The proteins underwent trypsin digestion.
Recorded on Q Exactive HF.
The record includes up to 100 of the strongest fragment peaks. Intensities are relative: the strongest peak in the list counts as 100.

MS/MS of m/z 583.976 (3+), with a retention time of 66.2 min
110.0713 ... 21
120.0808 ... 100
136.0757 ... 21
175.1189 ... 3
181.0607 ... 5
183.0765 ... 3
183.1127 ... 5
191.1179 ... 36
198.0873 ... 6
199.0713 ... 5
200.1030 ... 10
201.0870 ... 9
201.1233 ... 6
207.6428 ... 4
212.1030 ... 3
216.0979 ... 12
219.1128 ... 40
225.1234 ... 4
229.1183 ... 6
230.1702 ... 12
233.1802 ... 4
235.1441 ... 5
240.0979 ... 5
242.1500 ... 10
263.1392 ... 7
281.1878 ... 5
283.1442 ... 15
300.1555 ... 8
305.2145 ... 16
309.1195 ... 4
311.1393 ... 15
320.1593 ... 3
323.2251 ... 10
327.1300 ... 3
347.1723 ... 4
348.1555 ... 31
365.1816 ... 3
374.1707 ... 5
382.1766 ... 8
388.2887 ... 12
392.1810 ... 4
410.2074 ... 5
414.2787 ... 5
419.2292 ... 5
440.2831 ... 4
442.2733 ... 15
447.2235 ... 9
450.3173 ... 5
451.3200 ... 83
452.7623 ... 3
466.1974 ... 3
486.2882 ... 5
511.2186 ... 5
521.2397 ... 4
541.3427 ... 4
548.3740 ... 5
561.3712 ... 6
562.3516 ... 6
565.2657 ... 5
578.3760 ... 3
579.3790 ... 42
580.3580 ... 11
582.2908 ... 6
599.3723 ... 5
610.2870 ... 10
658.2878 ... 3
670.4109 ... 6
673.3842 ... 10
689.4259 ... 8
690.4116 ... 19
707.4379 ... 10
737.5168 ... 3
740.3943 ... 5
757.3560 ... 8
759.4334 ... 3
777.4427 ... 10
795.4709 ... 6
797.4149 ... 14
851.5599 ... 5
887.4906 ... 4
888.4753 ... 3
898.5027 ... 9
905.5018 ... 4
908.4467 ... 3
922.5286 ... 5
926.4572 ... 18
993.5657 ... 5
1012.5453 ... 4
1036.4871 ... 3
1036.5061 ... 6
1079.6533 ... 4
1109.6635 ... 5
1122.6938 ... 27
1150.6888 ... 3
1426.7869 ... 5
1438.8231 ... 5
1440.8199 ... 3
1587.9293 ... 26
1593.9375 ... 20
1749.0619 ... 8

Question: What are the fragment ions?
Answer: 451.3200 (y1) | 579.3790 (y2) | 707.4379 (y3) | 922.5286 (y5) | 993.5657 (y6) | 219.1128 (b2) | 348.1555 (b3) | 447.2235 (b4) | 610.2870 (b5) | 757.3560 (b6) | 561.3712 (y2-H2O) | 562.3516 (y2-NH3) | 689.4259 (y3-H2O) | 690.4116 (y3-NH3) | 777.4427 (y4-NH3) | 905.5018 (y5-NH3) | 452.7623 (y5-H2O^2) | 191.1179 (a2) | 320.1593 (a3) | 419.2292 (a4) | 582.2908 (a5) | 183.0765 (internal AE-H2O) | 198.0873 (internal QS-H2O) | 200.1030 (internal AQ) | 201.0870 (internal AE) | 201.1233 (internal EV-CO) | 216.0979 (internal QS) | 229.1183 (internal EV) | 235.1441 (internal VY-CO) | 263.1392 (internal VY) | 283.1442 (internal YF-CO) | 300.1555 (internal AEV) | 311.1393 (internal YF) | 347.1723 (internal FAQ) | 374.1707 (internal EVY-H2O) | 382.1766 (internal YFA) | 392.1810 (internal EVY) | 410.2074 (internal VYF) | 120.0808 (Imm-F) | 136.0757 (Imm-Y) | 305.2145 (intact tag)

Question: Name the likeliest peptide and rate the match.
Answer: FAEVYFAQSQQK[TMTpro] (very strong, 99%)

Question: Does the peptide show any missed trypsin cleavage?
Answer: It has none.

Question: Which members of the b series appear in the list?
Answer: b2, b3, b4, b5 and b6.